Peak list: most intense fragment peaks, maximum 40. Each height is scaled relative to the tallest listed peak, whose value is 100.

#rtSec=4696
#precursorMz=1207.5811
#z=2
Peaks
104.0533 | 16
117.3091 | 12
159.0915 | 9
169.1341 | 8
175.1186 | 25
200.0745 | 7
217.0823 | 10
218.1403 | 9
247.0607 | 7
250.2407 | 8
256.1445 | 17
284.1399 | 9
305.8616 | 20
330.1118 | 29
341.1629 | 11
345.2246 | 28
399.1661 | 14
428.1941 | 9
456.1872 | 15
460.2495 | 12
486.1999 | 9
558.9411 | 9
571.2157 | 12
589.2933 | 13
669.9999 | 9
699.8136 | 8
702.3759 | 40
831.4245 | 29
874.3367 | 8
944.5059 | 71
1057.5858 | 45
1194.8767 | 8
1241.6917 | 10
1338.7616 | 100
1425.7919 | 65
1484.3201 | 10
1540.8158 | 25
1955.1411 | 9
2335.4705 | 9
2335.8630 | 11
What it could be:
- DTMADGPWDSPALILELEDAVR (confidence 0.99)
Modifications: none
Elemental formula: C105H164N26O37S
Monoisotopic mass: 2413.1471 Da
Mass error: +0.2 ppm
Matched intensity: 77%
Cleavages seen: 12 of 21
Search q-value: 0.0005
Protein match: Neuronal pentraxin receptor (NPTXR, O95502)
Residues: 177-198
Peak identities: {"175.12": "y1", "345.22": "y3", "460.25": "y4", "589.29": "y5", "702.38": "y6", "831.42": "y7", "944.51": "y8", "1057.59": "y9", "1338.76": "y12", "1425.79": "y13", "1540.82": "y14", "217.08": "b2", "874.34": "b8", "330.11": "b3-H2O", "256.14": "PW-CO internal", "284.14": "PW internal", "341.16": "GPW internal", "399.17": "PWD internal", "456.19": "DGPW internal", "486.20": "PWDS internal", "104.05": "immonium M", "159.09": "immonium W"}

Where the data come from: Species sampled: Homo sapiens. Protein cleavage by trypsin. Acquisition was done on Q Exactive HF.